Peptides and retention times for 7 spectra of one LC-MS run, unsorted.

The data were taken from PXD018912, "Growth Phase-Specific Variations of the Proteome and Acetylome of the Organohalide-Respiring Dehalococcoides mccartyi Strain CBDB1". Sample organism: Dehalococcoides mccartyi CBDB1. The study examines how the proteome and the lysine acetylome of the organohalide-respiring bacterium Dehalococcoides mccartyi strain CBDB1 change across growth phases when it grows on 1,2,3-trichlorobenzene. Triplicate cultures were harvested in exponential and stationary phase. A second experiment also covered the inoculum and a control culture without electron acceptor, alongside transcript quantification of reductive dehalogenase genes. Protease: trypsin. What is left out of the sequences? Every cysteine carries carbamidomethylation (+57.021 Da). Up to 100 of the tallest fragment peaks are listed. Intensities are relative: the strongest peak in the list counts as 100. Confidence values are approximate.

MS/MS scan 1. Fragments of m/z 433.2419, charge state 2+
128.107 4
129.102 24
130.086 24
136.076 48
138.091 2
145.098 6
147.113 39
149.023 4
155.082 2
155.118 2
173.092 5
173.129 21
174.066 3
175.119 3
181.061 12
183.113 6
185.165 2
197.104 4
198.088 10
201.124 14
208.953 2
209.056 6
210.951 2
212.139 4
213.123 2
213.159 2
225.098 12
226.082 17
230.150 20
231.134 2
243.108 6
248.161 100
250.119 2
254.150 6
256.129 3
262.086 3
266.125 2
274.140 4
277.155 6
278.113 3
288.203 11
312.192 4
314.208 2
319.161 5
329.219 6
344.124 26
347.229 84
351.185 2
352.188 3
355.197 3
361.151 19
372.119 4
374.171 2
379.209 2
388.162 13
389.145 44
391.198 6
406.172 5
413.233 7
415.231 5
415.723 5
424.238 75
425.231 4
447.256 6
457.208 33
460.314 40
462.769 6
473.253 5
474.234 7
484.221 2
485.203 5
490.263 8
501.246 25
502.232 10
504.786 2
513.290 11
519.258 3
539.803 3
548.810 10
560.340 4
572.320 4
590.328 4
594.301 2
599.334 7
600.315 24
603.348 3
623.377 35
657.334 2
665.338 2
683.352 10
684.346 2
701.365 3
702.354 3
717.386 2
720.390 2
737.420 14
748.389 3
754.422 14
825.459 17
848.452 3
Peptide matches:
1. QNYLVTK (0.99)
Marked peaks: y1-H2O = 129.102; y1-NH3 = 130.086; imm Y = 136.076; y1 = 147.113; internal VT-CO = 173.129; internal VT-H2O = 183.113; internal LV-CO = 185.165; internal VT = 201.124; internal LV = 213.159; b2-H2O = 225.098; b2-NH3 = 226.082; y2-H2O = 230.150; y2-NH3 = 231.134; b2 = 243.108; y2 = 248.161; internal NY-CO = 250.119; internal YL = 277.155; internal NY = 278.113; y5^2 = 312.192; internal LVT = 314.208; y3-H2O = 329.219; y3 = 347.229; b3-H2O = 388.162; b3-NH3 = 389.145; internal NYL = 391.198; b3 = 406.172; prec-H2O^2 = 424.238; y4 = 460.314; internal NYLV = 490.263; b4-H2O = 501.246; b4-NH3 = 502.232; b4 = 519.258; b5-H2O = 600.315; y5 = 623.377; b6-H2O = 701.365; y6-NH3 = 720.390; y6 = 737.420
RT: 27.0 min

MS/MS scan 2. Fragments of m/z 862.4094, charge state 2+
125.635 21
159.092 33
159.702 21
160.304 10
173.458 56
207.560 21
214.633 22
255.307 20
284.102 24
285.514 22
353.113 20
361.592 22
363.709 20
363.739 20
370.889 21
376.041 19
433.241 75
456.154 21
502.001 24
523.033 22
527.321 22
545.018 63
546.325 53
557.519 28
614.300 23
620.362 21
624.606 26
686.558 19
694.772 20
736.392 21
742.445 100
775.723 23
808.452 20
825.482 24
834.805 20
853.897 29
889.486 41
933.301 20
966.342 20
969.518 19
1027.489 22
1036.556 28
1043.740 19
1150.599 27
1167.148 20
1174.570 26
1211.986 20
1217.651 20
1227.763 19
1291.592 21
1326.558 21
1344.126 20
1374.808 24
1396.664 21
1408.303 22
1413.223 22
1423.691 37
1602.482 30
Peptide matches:
1. WNGDTNFM[+15.9949]PVIGQTK (0.99)
Marked peaks: imm W = 159.092; b2-NH3 = 284.102; y4 = 433.241; b4-NH3 = 456.154; y5 = 546.325; y7 = 742.445; y8-CH4SO = 825.482; prec-NH3^2 = 853.897; y8 = 889.486; y9 = 1036.556; y10 = 1150.599; b11 = 1291.592; y13 = 1423.691
RT: 63.0 min

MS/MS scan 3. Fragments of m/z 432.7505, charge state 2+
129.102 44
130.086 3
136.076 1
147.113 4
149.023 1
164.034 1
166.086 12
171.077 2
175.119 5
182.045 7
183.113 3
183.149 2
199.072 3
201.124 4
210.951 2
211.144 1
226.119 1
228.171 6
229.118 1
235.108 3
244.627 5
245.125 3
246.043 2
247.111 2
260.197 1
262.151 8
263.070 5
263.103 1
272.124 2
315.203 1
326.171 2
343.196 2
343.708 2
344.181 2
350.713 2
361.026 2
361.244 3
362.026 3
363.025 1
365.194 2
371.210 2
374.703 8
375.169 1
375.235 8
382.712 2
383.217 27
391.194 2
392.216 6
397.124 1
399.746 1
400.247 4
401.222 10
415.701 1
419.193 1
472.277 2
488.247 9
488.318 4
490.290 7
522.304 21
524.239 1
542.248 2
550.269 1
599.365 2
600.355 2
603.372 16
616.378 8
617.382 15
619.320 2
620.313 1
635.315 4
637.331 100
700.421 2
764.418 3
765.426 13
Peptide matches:
1. VKDFISR (0.99)
Marked peaks: y1 = 175.119; internal IS-H2O = 183.113; internal IS = 201.124; b2-NH3 = 211.144; b2 = 228.171; internal DF-CO = 235.108; y2-NH3 = 245.125; y2 = 262.151; internal DF = 263.103; a3 = 315.203; b3-NH3 = 326.171; b3 = 343.196; y6-NH3^2 = 374.703; y3 = 375.235; y6^2 = 383.217; y4 = 522.304; y5-H2O = 619.320; y5 = 637.331; y6 = 765.426
RT: 28.6 min

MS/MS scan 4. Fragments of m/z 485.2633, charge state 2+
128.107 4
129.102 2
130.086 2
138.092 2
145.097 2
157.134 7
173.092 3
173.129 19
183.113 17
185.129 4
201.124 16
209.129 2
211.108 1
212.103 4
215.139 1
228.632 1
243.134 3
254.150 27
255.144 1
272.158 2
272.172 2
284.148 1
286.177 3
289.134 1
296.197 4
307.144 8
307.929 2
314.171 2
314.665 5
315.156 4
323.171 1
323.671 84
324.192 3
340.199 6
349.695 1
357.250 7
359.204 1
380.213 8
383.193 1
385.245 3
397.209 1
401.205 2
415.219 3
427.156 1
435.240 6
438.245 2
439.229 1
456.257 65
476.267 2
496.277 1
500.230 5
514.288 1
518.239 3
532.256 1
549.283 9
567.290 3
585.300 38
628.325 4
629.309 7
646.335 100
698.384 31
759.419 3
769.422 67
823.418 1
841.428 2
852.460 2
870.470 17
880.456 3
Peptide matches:
1. [-17.0265]-QVIPNKCK (0.99)
Marked peaks: y1-H2O = 129.102; y1-NH3 = 130.086; a2 = 183.113; b2 = 211.108; internal PN = 212.103; y2-H2O = 289.134; a3 = 296.197; y2 = 307.144; y5-NH3^2 = 315.156; y5^2 = 323.671; b3 = 324.192; internal PNK = 340.199; y6^2 = 380.213; y3 = 435.240; internal PNKC = 500.230; y4-NH3 = 532.256; y4 = 549.283; y5-NH3 = 629.309; y5 = 646.335; y6 = 759.419; b7 = 823.418
Likely interfering peptide: VTAIEPSPR (2+, m/z 485.27): b2 = 201.124; y2 = 272.172; y3 = 359.204; b4 = 385.245; y4 = 456.257; b5 = 514.288; y5 = 585.300; y6 = 698.384; y7 = 769.422; y8 = 870.470
RT: 25.6 min

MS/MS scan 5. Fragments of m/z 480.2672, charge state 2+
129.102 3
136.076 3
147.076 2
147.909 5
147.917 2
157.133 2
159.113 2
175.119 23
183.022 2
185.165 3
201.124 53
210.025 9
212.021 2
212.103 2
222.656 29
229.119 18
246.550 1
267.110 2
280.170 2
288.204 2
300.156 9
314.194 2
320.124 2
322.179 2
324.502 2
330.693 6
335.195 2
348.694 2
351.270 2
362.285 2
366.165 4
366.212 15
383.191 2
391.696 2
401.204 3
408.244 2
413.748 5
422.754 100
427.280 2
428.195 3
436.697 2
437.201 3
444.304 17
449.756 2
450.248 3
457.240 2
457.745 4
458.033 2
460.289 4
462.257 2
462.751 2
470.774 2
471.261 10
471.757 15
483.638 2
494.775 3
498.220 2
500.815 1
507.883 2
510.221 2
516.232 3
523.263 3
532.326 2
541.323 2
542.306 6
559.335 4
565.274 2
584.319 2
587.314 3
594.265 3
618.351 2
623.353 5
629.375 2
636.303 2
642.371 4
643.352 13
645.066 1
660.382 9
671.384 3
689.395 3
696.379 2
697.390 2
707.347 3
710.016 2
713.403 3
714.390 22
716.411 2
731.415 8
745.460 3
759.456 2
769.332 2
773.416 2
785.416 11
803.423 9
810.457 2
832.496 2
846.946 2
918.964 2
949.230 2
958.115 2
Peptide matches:
1. DLATDLRR (0.99)
Marked peaks: y1 = 175.119; a2 = 201.124; b2 = 229.119; y4^2 = 280.170; b3 = 300.156; y2-NH3 = 314.194; y5-NH3^2 = 322.179; y5^2 = 330.693; y6^2 = 366.212; b4-H2O = 383.191; b4 = 401.204; y7-H2O^2 = 413.748; y7^2 = 422.754; y3-NH3 = 427.280; y3 = 444.304; prec-H2O^2 = 471.261; prec-NH3^2 = 471.757; b5-H2O = 498.220; b5 = 516.232; y4-H2O = 541.323; y4-NH3 = 542.306; y4 = 559.335; y5-H2O = 642.371; y5-NH3 = 643.352; y5 = 660.382; y6-H2O = 713.403; y6-NH3 = 714.390; y6 = 731.415; b7 = 785.416
RT: 32.8 min

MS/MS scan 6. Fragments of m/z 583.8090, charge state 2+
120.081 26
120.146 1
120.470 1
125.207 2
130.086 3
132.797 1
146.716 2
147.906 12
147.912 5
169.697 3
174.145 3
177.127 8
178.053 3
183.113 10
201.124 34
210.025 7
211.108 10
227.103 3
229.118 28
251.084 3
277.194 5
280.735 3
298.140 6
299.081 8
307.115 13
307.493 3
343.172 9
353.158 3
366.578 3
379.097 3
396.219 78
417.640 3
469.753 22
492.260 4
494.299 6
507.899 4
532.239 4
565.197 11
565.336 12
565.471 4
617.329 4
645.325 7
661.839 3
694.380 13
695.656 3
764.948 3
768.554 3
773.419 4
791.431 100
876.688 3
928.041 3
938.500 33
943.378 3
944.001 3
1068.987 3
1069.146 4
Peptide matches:
1. EVFPEASFLK (0.99)
Marked peaks: imm F = 120.081; y1-NH3 = 130.086; a2 = 201.124; b2-H2O = 211.108; internal PE = 227.103; b2 = 229.118; internal PEA = 298.140; y7^2 = 396.219; y8^2 = 469.753; y4 = 494.299; internal PEASF = 532.239; y5 = 565.336; internal PEASFL = 645.325; y6 = 694.380; y7-H2O = 773.419; y7 = 791.431; y8 = 938.500
RT: 74.8 min

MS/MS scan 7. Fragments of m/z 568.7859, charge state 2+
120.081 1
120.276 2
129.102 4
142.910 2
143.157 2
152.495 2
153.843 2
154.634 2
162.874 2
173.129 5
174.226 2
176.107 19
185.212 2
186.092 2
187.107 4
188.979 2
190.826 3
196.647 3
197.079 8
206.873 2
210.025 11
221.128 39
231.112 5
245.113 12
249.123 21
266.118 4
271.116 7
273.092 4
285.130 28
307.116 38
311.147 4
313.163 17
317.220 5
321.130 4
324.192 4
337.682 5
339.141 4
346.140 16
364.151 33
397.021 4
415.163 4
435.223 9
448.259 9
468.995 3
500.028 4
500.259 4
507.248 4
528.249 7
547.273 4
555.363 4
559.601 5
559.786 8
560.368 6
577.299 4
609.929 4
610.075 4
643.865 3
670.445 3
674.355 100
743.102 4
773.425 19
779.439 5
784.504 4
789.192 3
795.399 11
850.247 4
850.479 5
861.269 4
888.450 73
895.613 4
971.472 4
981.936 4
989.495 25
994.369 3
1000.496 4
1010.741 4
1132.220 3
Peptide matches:
1. FTDVPEMGIK (0.99)
Marked peaks: imm F = 120.081; y1-H2O = 129.102; a2 = 221.128; b2-H2O = 231.112; b2 = 249.123; y3 = 317.220; y6^2 = 337.682; b3-H2O = 346.140; b3 = 364.151; internal PEMG = 415.163; y4 = 448.259; internal PEMGI = 528.249; prec-H2O^2 = 559.786; y5 = 577.299; y6 = 674.355; y7 = 773.425; y8 = 888.450; y9 = 989.495
RT: 56.2 min